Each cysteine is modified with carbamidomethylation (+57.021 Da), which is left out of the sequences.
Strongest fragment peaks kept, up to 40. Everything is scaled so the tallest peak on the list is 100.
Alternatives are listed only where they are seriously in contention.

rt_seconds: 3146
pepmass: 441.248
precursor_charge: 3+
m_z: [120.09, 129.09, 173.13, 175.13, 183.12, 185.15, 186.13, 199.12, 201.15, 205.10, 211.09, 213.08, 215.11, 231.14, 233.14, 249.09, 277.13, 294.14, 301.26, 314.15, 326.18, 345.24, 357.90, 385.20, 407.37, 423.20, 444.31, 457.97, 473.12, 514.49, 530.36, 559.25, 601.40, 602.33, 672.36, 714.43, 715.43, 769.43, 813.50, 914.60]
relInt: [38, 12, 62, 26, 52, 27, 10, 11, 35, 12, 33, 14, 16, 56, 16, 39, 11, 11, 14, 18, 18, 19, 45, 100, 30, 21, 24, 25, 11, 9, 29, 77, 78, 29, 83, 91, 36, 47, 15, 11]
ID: EFMTVLANLKR (firm, 99%)
Monoisotopic mass: 1320.7224 Da | Backbone bonds with an ion: 7 of 10 | Protein match: Laminin subunit alpha-2 (LAMA2, P24043) | Neutral mass: 1320.722 Da | Order taken from the database: E1-F2, N8-K10
Peak labels: y1 175.13; y4 530.36; y5 601.40; y5 2+ 301.26; y5 3+ 201.15; y6 714.43; y6 2+ 357.90; y7 813.50; y7 2+ 407.37; y8 914.60; y8 2+ 457.97; b2 277.13; y9-H2O 2+ 514.49; a2 249.09; imm F 120.09; y5 isotope 602.33; y6 isotope 715.43

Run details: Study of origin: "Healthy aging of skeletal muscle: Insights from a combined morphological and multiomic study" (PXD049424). The sample originates from Homo sapiens. Sample conditions: material: skeletal muscle biopsy; clinical group: healthy (no neuromuscular disorder); extract: whole tissue protein lysate, tryptic digest. The protease used was trypsin. For these measurements the instrument was Orbitrap Fusion Lumos and fragmentation was done by HCD. MS2 resolution: low (0.5 m/z tolerance).